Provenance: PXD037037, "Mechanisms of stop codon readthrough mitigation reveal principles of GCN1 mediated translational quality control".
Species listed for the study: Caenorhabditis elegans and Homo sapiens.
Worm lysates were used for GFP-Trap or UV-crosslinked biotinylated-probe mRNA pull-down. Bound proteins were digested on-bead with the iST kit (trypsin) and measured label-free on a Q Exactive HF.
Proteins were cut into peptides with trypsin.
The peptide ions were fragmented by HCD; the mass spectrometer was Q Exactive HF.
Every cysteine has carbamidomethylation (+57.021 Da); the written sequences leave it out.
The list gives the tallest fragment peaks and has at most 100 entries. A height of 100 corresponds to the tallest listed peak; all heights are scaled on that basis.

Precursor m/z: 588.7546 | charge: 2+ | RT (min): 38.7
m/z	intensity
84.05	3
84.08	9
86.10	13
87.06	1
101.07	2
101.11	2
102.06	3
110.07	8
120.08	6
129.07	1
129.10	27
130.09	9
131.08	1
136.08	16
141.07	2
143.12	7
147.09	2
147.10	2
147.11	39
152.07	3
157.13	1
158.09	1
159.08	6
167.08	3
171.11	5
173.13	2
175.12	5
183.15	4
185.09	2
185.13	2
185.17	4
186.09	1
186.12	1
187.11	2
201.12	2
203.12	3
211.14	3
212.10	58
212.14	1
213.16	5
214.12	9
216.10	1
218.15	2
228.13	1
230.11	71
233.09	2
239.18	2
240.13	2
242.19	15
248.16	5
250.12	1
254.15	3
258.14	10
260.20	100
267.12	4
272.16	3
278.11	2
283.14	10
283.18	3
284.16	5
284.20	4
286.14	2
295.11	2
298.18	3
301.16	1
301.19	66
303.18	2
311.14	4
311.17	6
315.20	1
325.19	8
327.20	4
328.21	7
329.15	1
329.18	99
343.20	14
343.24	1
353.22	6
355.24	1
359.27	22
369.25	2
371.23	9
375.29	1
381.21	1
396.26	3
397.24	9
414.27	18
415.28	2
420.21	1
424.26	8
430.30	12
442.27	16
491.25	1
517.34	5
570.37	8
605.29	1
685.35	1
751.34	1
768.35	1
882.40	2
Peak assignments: 147.11 y1; 248.16 y2; 420.21 y4; 491.25 y5; 605.29 y6; 768.35 y7; 882.40 y8; 295.11 b2; 129.10 y1-H2O; 130.09 y1-NH3; 267.12 a2; 84.08 immonium K-NH3; 87.06 immonium N; 101.11 immonium K; 120.08 immonium F; 136.08 immonium Y
Candidate peptides:
1. M[Oxidation]FNYNAGDTK (0.90)
Elemental formula: C50H73N13O18S
Calculated mass: 1175.4917 Da
Cleavages seen: 7 of 9
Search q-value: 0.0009
Observed mass: 1175.495 Da